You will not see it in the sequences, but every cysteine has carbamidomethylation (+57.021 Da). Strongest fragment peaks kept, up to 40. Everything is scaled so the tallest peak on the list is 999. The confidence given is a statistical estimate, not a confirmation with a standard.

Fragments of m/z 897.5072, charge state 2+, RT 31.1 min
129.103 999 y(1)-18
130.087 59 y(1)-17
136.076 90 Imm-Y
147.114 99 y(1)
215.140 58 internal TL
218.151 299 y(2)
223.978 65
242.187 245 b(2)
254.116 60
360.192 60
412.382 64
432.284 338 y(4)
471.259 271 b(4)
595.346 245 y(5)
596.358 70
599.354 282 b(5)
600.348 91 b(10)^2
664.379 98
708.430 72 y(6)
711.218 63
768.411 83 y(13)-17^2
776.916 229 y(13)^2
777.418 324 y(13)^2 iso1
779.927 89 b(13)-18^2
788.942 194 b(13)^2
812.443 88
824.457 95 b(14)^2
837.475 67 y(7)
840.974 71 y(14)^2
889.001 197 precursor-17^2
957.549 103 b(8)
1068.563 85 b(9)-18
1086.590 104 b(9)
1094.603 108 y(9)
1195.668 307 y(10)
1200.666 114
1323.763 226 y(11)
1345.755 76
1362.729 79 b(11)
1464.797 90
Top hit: IKNDKTEKEIYTLAK
Match confidence: 99%
Error: +3.6 ppm; Backbone bonds with an ion: 11 of 14; Organism: Homo sapiens; Measured neutral mass: 1793.000 Da; Order taken from the database: N3-D4, E7-K8, T12-L13

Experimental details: This one is from Homo sapiens. For digestion, trypsin was used. Spectra were acquired by HCD fragmentation.